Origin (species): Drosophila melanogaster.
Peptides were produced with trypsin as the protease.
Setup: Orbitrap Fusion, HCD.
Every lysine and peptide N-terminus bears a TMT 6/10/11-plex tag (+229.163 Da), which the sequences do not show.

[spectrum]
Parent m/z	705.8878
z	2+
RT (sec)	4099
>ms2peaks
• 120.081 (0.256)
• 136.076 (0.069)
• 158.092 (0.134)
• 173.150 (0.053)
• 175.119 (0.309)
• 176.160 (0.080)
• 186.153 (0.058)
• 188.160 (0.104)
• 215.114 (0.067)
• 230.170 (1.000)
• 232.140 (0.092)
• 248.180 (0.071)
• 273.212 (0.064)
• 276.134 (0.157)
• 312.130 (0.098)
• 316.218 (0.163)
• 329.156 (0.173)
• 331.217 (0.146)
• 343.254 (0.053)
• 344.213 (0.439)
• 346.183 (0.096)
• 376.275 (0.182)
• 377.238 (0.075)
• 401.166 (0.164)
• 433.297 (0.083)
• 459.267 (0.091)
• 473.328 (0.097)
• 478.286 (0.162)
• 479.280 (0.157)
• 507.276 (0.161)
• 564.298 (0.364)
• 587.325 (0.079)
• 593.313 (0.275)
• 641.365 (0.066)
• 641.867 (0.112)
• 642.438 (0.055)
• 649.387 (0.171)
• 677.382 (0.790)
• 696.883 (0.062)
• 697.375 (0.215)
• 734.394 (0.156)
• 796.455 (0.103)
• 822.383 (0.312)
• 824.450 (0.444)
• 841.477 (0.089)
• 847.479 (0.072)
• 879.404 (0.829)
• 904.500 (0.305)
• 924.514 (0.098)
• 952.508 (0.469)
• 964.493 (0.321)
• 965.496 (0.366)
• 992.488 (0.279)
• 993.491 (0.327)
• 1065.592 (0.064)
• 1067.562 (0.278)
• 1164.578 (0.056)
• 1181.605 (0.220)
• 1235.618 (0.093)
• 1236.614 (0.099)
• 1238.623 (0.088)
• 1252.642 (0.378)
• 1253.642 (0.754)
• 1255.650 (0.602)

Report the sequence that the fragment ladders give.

The neutral mass calculated from the precursor m/z 705.8878 and charge 2+ is 1409.761 Da.

With water plus a proton (19.018) as the starting point, the y ladder from the C-terminus reads:
y1 175.119: +156.101 = R
y2 232.140: +57.021 = G
y3 346.183: +114.043 = N
y4 459.267: +113.084 = L/I
y5 587.325: +128.058 = Q
y6 734.394: +147.069 = F
y7 847.479: +113.085 = L/I
y8 904.500: +57.021 = G
y9 1067.562: +163.062 = Y
Subtracting the last y ion from MH+: 343.21 = N with the terminal +229.16

Stepping through the b ions from the N-terminus, beginning from a proton (1.007):
b1 344.213: +343.206 = N with the terminal +229.16
b2 507.276: +163.063 = Y
b3 564.298: +57.022 = G
b4 677.382: +113.084 = L/I
b5 824.450: +147.068 = F
b6 952.508: +128.058 = Q
b7 1065.592: +113.084 = L/I
Whole peptide (MH+, less water) minus the last b ion: 327.17 = unidentified residues

NYGLFQINGR matches; calculated mass 1409.762 Da. The steps do not tell L from I, so the letters chosen there are not shown by the ladders.

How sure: 0.99
Explained peaks: 230.17 -> tag ion, 677.38 -> b4, 952.51 -> b6, 824.45 -> b5, 344.21 -> b1, 564.30 -> b3, 175.12 -> y1, 904.50 -> y8, 1067.56 -> y9, 120.08 -> F immonium, 697.38 -> precursor-NH3^2+, 329.16 -> y3-NH3, 649.39 -> a4, 316.22 -> a1, 507.28 -> b2, 479.28 -> a2, 734.39 -> y6, 158.09 -> y1-NH3, 796.46 -> a5, 924.51 -> a6, 346.18 -> y3, 232.14 -> y2, 459.27 -> y4, 587.33 -> y5, 847.48 -> y7, 136.08 -> Y immonium, 215.11 -> y2-NH3, 1065.59 -> b7, 696.88 -> precursor-H2O^2+